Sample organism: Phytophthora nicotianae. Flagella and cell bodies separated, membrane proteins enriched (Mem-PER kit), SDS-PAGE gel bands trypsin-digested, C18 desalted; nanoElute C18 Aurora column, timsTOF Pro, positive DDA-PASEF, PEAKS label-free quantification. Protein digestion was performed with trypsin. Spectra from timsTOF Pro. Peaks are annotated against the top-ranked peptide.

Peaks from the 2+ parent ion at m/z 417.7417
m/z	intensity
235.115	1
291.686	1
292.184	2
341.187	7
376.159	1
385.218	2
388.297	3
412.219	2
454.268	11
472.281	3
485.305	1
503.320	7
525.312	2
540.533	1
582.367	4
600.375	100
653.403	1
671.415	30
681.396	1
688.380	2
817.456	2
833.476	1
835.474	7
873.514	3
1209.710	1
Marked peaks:
600.375  y_5
671.415  y_6
454.268  internal PDKL
503.320  y_4
341.187  internal PDK
582.367  y_5-H2O
388.297  y_3
688.380  b_6
292.184  y_5-NH3++
485.305  y_4-H2O
653.403  y_6-H2O
291.686  y_5-H2O++
Proposed peptide: YAPDKLK (confident)
Modifications: none
Elemental formula: C39H63N9O11
Error: +5.0 ppm
Intensity explained: 86%